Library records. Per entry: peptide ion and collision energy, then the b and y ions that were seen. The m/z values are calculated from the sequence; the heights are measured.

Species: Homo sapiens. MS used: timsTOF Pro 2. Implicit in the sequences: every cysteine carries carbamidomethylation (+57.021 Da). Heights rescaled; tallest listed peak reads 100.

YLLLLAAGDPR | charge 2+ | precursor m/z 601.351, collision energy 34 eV
272.172	47	y2
277.155	85	b2
387.199	75	y3
390.239	62	b3
503.323	46	b4
515.257	59	y5
586.294	57	y6
687.444	42	b6
699.378	100	y7
812.462	65	y8
925.547	73	y9
1038.631	29	y10

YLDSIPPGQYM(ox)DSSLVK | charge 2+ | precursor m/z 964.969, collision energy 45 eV
277.155	31	b2
392.182	28	b3
479.214	30	b4
533.329	100	y5
592.298	49	b5
689.350	23	b6
1086.514	14	y9
1337.641	28	y12

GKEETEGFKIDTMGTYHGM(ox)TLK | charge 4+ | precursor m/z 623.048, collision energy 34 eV
260.197	59	y2
315.166	56	b3
361.245	47	y3
508.280	41	y4
512.250	28	y9 2+
545.257	30	b5
565.301	64	y5
577.770	31	y10 2+
617.801	34	b11 2+
628.294	36	y11 2+
668.325	24	b12 2+
674.299	40	b6
685.808	32	y12 2+
702.360	45	y6
731.321	25	b7
733.845	50	b13 2+
742.350	75	y13 2+
806.397	60	y14 2+
812.880	45	b15 2+
865.424	23	y7
878.389	100	b8
894.411	24	b16 2+
908.442	76	y16 2+
962.941	39	b17 2+
966.471	33	y8
991.452	37	b18 2+
1006.484	70	b9
1023.487	40	y18 2+
1023.493	53	y9
1255.581	31	y11
1370.608	24	y12

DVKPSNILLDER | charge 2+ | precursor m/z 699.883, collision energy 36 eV
304.162	50	y2
343.198	27	b3
419.188	46	y3
440.250	44	b4
532.273	31	y4
641.325	39	b6
645.357	29	y5
754.409	23	b7
758.441	35	y6
867.493	22	b8
872.484	37	y7
959.516	28	y8
1056.568	100	y9
1095.604	4	b10
1184.663	41	y10

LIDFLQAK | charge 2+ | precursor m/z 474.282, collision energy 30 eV
342.202	75	b3
346.208	39	y3
459.293	100	y4
489.271	61	b4
606.361	86	y5
721.388	99	y6
834.472	58	y7

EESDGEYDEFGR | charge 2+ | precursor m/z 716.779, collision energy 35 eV
346.124	55	b3
379.209	45	y3
461.151	47	b4
508.251	82	y4
623.278	65	y5
647.216	100	b6
786.342	69	y6
810.279	40	b7
915.384	10	y7
972.406	45	y8
1087.433	36	y9
1174.465	36	y10

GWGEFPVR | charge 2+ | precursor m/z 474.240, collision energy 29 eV
301.130	51	b3
371.240	60	y3
430.172	43	b4
518.309	36	y4
647.351	29	y5
704.373	100	y6
773.362	12	b7
890.452	34	y7

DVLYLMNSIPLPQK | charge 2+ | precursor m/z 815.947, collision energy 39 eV
328.187	89	b3
582.361	82	y5
604.334	100	b5
695.445	25	y6
782.477	59	y7
896.520	77	y8
1027.560	31	y9
1303.708	30	y11

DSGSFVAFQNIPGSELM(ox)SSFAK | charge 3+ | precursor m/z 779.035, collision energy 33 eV
347.120	42	b4
494.188	35	b5
585.279	100	y11 2+
593.257	72	b6
664.294	34	b7
799.402	22	y7
871.925	43	y16 2+
939.421	15	b9
1015.477	25	y9
1053.464	35	b10
1166.548	40	b11
1169.551	28	y11

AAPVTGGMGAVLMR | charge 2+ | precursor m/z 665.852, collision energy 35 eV
339.203	77	b4
419.243	26	y3
440.250	100	b5
589.349	57	y5
646.370	44	y6
685.334	48	b8
742.355	41	b9
777.411	23	y7
813.392	33	b10
834.432	27	y8
891.454	50	y9
912.461	40	b11
992.502	84	y10
1025.545	28	b12
1091.570	44	y11
1156.585	20	b13

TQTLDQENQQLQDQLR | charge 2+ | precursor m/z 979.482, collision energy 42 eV
288.203	100	y2
416.262	65	y3
531.289	90	y4
559.272	62	b5
659.347	88	y5
687.331	64	b6
772.431	78	y6
816.373	26	b7
900.490	56	y7
930.416	76	b8
1028.548	76	y8
1142.591	45	y9
1271.634	67	y10
1399.692	29	y11